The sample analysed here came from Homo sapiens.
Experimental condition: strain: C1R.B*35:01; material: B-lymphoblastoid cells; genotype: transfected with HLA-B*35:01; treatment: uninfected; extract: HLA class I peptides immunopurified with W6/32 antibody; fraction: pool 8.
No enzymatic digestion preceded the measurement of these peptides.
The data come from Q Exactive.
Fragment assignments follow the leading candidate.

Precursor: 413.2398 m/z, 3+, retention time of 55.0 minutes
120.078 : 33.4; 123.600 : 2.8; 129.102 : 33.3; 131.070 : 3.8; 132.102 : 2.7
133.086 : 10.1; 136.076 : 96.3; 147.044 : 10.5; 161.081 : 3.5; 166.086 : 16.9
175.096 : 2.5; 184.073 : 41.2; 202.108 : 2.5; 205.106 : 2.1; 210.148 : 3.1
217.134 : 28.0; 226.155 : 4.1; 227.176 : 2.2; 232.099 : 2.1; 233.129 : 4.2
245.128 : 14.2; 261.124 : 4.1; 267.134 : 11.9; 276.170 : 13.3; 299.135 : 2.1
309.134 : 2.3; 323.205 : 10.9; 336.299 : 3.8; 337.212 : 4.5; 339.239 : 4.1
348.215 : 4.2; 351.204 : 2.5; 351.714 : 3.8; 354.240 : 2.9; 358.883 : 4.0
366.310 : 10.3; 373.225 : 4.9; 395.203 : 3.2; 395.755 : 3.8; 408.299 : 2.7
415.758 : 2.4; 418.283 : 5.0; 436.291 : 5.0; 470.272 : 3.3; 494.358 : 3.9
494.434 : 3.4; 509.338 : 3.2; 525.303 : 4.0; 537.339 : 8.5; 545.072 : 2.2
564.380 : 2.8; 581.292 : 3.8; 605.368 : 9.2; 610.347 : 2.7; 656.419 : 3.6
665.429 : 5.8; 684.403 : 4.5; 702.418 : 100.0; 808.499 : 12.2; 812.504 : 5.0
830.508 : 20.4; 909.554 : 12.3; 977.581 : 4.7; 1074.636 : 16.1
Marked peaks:
imm. Y: 136.076
y1: 166.086
PF-CO internal: 217.134
KP internal: 226.155
a2: 233.129
PF internal: 245.128
b2: 261.124
y2: 267.134
FK internal: 276.170
PKI internal: 339.239
y6^2: 351.714
y9^3: 358.883
PFK internal: 373.225
y7^2: 415.758
PPKI internal: 436.291
PFKP internal: 470.272
PPKIT internal: 537.339
y5: 605.368
y6-H2O: 684.403
y6: 702.418
y7-H2O: 812.504
y7: 830.508
y8: 977.581
y9: 1074.636
Candidates, best first: {"YPFKPPKITF": "99%"}
Modifications: none; Calculated mass: 1236.6907 Da; Precursor error: +5.6 ppm; Intensity explained: 59%; Bond coverage: 7 of 9; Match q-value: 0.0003; From protein: Ubiquitin-conjugating enzyme E2 L3 (UBE2L3, P68036); Protein positions: 61-70; Order taken from the database: P6-I8